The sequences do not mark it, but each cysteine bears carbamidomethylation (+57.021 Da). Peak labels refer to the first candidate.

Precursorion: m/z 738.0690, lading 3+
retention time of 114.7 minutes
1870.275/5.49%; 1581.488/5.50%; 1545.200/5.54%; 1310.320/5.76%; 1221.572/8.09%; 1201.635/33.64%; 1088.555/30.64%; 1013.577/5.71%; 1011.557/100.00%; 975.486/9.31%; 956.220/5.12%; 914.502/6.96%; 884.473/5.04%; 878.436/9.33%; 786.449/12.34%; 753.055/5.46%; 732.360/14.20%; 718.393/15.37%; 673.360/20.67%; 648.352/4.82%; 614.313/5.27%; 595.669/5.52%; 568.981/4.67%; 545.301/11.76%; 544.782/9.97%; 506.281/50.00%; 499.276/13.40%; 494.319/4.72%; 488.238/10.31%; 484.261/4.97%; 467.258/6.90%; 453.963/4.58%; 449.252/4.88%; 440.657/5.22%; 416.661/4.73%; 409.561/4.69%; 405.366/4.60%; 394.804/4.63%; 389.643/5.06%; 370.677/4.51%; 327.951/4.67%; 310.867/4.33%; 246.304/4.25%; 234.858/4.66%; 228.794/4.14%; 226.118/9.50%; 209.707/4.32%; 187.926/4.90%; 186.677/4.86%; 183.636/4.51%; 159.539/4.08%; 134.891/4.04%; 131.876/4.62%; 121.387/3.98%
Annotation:
- 226.118: int. PQ
- 467.258: b5-NH3
- 484.261: int. PCIL
- 488.238: b9++
- 506.281: y8++
- 544.782: b10++
- 545.301: y4
- 673.360: y5
- 718.393: b7
- 786.449: y6
- 914.502: y7
- 1011.557: y8
- 1088.555: b10
- 1201.635: b11
Suggested sequence: KLGANYAPCILPQLQAAK[Succinyl]R
Probability correct: 90%
Modified residues: succinylation on K18 | Molecular formula: C98H162N28O28S | Error: +0.8 ppm | From protein: Branched-chain-amino-acid aminotransferase, mitochondrial (BAT1, P38891)

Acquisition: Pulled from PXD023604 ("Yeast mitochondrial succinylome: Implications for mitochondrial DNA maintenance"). Sample organism: Saccharomyces cerevisiae. Conditions of this sample: material: mitochondria (mitoplasts); genotype: wild type; extract: anti-succinyllysine enrichment. Peptides were produced with trypsin as the protease. Fragmentation: HCD; instrument: LTQ Orbitrap Elite.